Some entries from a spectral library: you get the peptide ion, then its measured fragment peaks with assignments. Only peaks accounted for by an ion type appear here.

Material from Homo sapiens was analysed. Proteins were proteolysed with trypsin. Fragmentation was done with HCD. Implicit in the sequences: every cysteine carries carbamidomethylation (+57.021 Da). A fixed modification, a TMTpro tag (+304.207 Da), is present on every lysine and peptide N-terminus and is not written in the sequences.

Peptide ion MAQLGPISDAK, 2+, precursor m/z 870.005
(305.22,23) [tag ion] (408.26,20) [a1] (436.26,61) [b1] (451.32,33) [y1] (479.30,6) [a2] (507.29,47) [b2] (522.36,58) [y2] (607.36,21) [a3]
(635.35,100) [b3] (637.38,17) [y3] (720.44,16) [a4] (724.42,41) [y4] (748.43,57) [b4] (805.46,43) [b5] (934.55,39) [y6] (987.60,11) [a7]
(991.57,67) [y7] (1015.59,16) [b7] (1102.62,5) [b8] (1104.66,25) [y8] (1215.69,6) [y9-NH3] (1217.65,22) [b9] (1232.72,6) [y9] (1288.69,7) [b10]
(1303.75,11) [y10]
Confidence: 0.99

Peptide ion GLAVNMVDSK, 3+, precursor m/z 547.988
(214.12,12) [VN internal] (215.10,3) [VD internal] (218.10,7) [NM-CO internal] (246.09,4) [NM internal] (305.22,6) [tag ion] (362.24,7) [b1] (447.33,5) [a2] (451.32,23) [y1]
(475.32,28) [b2] (518.36,5) [a3] (520.34,2) [y2-H2O] (538.35,38) [y2] (546.36,98) [b3] (617.43,5) [a4] (635.37,8) [y3-H2O] (645.43,57) [b4]
(653.38,73) [y3] (731.47,8) [a5] (734.44,2) [y4-H2O] (752.45,17) [y4] (759.47,100) [b5] (862.51,4) [a6] (890.51,13) [b6]
Confidence: 0.99

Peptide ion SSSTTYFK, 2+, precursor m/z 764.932
(120.08,22) [imm(F)] (136.08,44) [imm(Y)] (305.22,85) [tag ion] (392.25,45) [b1] (451.32,100) [y1] (479.28,26) [b2] (566.31,26) [b3] (598.39,63) [y2]
(667.36,28) [b4] (761.45,32) [y3] (768.41,64) [b5] (862.50,26) [y4] (903.48,37) [a6] (913.46,37) [b6-H2O] (931.47,55) [b6] (1078.54,49) [b7]
Confidence: 0.99

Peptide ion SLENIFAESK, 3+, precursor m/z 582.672
(120.08,100) [imm(F)] (191.12,7) [FA-CO internal] (201.09,6) [AE internal] (219.11,6) [FA internal] (305.22,13) [tag ion] (392.25,9) [b1] (451.32,42) [y1] (505.33,20) [b2]
(538.35,31) [y2] (634.37,28) [b3] (667.39,19) [y3] (720.42,10) [y4-H2O] (730.41,6) [b4-H2O] (738.43,18) [y4] (748.41,84) [b4] (833.50,6) [a5]
(861.50,25) [b5] (885.50,7) [y5]
Confidence: 0.99

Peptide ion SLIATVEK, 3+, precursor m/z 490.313
(145.10,3) [AT-CO internal] (155.08,10) [AT-H2O internal] (173.09,4) [AT internal] (173.13,23) [TV-CO internal] (183.11,4) [TV-H2O internal] (201.12,10) [TV internal] (229.12,3) [VE internal] (281.68,6) [y2-H2O++]
(305.22,9) [tag ion] (392.25,29) [b1] (451.32,51) [y1] (477.34,12) [a2] (487.32,9) [b2-H2O] (505.33,100) [b2] (562.35,15) [y2-H2O] (580.36,83) [y2]
(590.42,10) [a3] (618.42,72) [b3] (679.43,15) [y3] (689.45,44) [b4] (772.49,37) [b5-H2O] (780.48,6) [y4] (790.50,13) [b5] (833.50,3) [y5-H2O]
Confidence: 0.99